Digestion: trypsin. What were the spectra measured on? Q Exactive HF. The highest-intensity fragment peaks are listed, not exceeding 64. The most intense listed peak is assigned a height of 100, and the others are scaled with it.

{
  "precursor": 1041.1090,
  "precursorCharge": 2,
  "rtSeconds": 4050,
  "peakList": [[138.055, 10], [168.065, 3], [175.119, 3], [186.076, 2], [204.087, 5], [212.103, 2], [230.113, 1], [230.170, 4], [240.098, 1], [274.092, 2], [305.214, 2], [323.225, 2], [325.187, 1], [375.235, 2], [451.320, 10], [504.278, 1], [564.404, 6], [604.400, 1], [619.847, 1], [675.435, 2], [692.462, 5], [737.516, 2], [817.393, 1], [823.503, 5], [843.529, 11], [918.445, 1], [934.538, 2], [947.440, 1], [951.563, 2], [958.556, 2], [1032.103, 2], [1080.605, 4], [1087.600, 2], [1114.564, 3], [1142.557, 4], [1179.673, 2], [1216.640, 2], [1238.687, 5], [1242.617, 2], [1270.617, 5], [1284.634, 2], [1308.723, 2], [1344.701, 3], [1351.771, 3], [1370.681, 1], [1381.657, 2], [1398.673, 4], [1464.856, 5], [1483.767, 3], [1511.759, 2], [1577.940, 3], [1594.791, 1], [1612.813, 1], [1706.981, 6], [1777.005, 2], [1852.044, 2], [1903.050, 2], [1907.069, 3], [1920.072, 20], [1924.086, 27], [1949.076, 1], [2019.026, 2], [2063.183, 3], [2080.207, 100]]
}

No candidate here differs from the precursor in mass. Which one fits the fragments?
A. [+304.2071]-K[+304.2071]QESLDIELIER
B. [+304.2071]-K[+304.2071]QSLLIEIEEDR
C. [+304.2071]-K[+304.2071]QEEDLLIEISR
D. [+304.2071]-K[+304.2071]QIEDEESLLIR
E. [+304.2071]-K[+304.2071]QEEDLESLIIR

Answer: C

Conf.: 0.99
Interpreted peaks: 843.53: y7 | 1706.98: b9 | 1464.86: b7 | 1238.69: b5 | 175.12: y1 | 1577.94: b8 | 1344.70: y11 | 1351.77: b6 | 305.21: intact tag | 737.52: b1 | 1032.10: parent-H2O++ | 958.56: y8 | 1087.60: y9 | 375.24: y3 | 1216.64: y10 | 504.28: y4